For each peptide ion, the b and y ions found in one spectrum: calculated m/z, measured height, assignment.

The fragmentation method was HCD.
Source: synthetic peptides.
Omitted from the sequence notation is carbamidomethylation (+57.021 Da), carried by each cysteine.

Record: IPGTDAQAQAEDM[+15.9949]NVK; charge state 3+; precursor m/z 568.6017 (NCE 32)
147.113 16% = y1
211.144 5% = b2
246.181 5% = y2
360.224 5% = y3
411.687 5% = y7^2
484.240 9% = b5
507.260 13% = y4
555.277 15% = b6
622.286 39% = y5
683.336 22% = b7
751.329 62% = y6
754.373 6% = b8
822.366 100% = y7
950.425 21% = y8
1021.462 16% = y9

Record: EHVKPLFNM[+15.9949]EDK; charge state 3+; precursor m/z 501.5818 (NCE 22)
147.113 21% = y1
262.140 47% = y2
267.109 50% = b2
269.613 1% = y4^2
326.634 6% = y5^2
352.708 10% = b6^2
366.177 16% = b3
391.182 3% = y3
400.168 8% = y6^2
426.242 12% = b7^2
494.272 3% = b4
505.237 35% = y8^2
538.218 13% = y4
556.781 5% = b9^2
569.284 75% = y9^2
618.818 100% = y10^2
621.303 27% = b10^2
652.261 36% = y5
678.816 25% = b11^2
687.348 6% = y11^2
704.409 3% = b6
799.329 26% = y6
851.477 2% = b7
912.413 3% = y7
1009.466 24% = y8

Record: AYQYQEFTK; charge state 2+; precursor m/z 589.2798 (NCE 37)
147.113 53% = y1
235.108 55% = b2
248.160 84% = y2
363.166 16% = b3
395.229 85% = y3
524.271 69% = y4
526.230 2% = b4
652.330 40% = y5
815.393 100% = y6
943.452 29% = y7
1106.515 2% = y8

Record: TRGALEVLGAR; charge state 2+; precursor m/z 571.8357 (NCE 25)
175.119 61% = y1
258.156 60% = b2
449.261 26% = b9^2
515.330 49% = y5
521.312 16% = y10^2
628.341 79% = b6
757.457 31% = y7
840.494 42% = b8
885.515 100% = y9
897.515 19% = b9
968.552 55% = b10

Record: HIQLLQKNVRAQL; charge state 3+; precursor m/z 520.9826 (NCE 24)
132.102 12% = y1
251.150 44% = b2
260.160 6% = y2
303.192 14% = b5^2
350.709 9% = y6^2
367.221 4% = b6^2
379.209 9% = b3
414.756 29% = y7^2
431.269 5% = b7^2
478.785 13% = y8^2
487.299 17% = y4
488.290 16% = b8^2
492.293 47% = b4
535.327 8% = y9^2
537.825 5% = b9^2
586.367 23% = y5
591.870 7% = y10^2
605.377 46% = b5
615.875 6% = b10^2
651.394 4% = b11^2
655.899 100% = y11^2
700.410 84% = y6
712.441 76% = y12^2
715.423 25% = b12^2
733.436 40% = b6
828.505 32% = y7
861.531 4% = b7
956.564 10% = y8

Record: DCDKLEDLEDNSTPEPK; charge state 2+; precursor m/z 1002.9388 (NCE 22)
244.166 75% = y2
470.261 66% = y4
632.271 27% = b5
761.313 31% = b6
772.384 45% = y7
807.896 29% = y14^2
865.410 29% = y15^2
876.340 46% = b7
887.411 35% = y8
945.425 100% = y16^2
989.424 32% = b8
1016.453 29% = y9
1129.537 57% = y10
1233.494 31% = b10
1244.564 47% = y11
1373.607 46% = y12
1486.691 36% = y13
1535.617 32% = b13
1761.712 64% = b15

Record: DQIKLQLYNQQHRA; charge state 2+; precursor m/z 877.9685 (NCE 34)
244.093 100% = b2
246.156 5% = y2
357.177 9% = b3
383.215 7% = y3
485.272 2% = b4
511.274 5% = y4
598.356 7% = b5
639.332 4% = y5
699.884 3% = y11^2
726.414 2% = b6
753.375 8% = y6